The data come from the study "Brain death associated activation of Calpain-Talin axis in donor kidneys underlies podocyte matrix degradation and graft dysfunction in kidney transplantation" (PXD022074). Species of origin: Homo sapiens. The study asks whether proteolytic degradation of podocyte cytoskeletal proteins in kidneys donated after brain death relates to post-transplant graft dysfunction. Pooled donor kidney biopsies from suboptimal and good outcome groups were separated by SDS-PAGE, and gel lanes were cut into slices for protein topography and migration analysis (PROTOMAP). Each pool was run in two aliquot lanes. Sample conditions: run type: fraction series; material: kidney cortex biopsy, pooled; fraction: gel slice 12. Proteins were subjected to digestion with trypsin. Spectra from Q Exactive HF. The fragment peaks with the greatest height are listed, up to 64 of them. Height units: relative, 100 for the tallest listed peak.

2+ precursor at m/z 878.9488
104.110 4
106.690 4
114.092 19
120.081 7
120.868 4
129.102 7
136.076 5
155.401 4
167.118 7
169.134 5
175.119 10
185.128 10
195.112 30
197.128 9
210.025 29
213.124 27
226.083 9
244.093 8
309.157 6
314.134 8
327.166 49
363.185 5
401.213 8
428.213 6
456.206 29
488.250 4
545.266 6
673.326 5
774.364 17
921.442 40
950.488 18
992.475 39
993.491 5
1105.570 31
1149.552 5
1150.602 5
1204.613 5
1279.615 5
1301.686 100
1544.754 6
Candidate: (ac)-VANEPVLAFTQGSPER
Reliability: 85%
Runners-up: none of these (confidence 15%)
Chemical formula: C77H121N21O26; Calculated mass: 1755.8792 Da; Explained intensity: 82%; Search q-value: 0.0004; Species: Homo sapiens; Observed mass: 1755.883 Da; Residues the ladder does not order: V1-A2, P14-E15
Fragment annotation: y12 (1301.69) | b3 (327.17) | y8 (921.44) | y9 (992.48) | y10 (1105.57) | b2-H2O (195.11) | b4 (456.21) | b2 (213.12) | a1 (114.09) | y7 (774.36) | y1 (175.12) | a2 (185.13) | internal-PV (197.13) | internal-NE-H2O (226.08) | internal-NE (244.09) | y3 (401.21) | internal-SPE (314.13) | immonium F (120.08) | y14 (1544.75) | a4 (428.21) | y5 (545.27) | b3-H2O (309.16) | y11 (1204.61) | y6 (673.33) | internal-PV-CO (169.13) | y4 (488.25)